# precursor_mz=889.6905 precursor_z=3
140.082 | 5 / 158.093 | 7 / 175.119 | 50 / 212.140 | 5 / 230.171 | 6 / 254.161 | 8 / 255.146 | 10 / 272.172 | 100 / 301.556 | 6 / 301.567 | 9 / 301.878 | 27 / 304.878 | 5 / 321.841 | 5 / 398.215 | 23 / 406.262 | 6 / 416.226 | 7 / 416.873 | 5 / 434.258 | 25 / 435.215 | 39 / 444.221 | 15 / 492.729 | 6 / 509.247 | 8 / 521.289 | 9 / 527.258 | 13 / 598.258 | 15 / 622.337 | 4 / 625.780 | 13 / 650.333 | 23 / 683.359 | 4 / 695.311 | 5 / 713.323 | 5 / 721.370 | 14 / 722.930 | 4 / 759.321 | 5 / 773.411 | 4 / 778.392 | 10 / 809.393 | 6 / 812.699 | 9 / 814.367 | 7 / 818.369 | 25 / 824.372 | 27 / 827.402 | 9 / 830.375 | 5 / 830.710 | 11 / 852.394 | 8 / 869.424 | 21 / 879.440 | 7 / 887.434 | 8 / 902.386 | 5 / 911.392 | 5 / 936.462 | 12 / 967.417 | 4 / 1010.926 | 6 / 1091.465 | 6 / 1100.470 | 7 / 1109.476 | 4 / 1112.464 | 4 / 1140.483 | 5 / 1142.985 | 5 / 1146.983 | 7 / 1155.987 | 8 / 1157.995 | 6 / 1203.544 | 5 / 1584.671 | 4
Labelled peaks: 175.119 -> y_1; 272.172 -> y_2; 434.258 -> b_1; 521.289 -> b_2; 650.333 -> b_3; 721.370 -> b_4; 778.392 -> b_5; 879.440 -> b_6; 936.462 -> b_7; 158.093 -> y_1-NH3; 254.161 -> y_2-H2O; 255.146 -> y_2-NH3; 398.215 -> y_4-H3PO4; 527.258 -> y_5-H3PO4; 683.359 -> y_6-H3PO4; 869.424 -> y_8-H3PO4; 435.215 -> y_8-H3PO4²⁺; 492.729 -> y_9-H3PO4²⁺; 625.780 -> y_11-H3PO4²⁺; 406.262 -> a_1; 622.337 -> a_3
Interpretation: (tmtpro)-ESEAGTGSS(ph)EHEDGEREGS(ph)PR (low); alternatively (tmtpro)-ESEAGTGS(ph)SEHEDGEREGS(ph)PR (low)
Protein: DmX-like protein 2 (Dmxl2, Q8BPN8)
Protein positions: 455-475
Taxon: Mus musculus

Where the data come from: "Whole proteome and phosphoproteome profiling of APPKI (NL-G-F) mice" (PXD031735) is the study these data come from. Sample from Mus musculus. Sample conditions: material: brain. The protease here was trypsin. How were the spectra acquired? On Q Exactive HF, using HCD.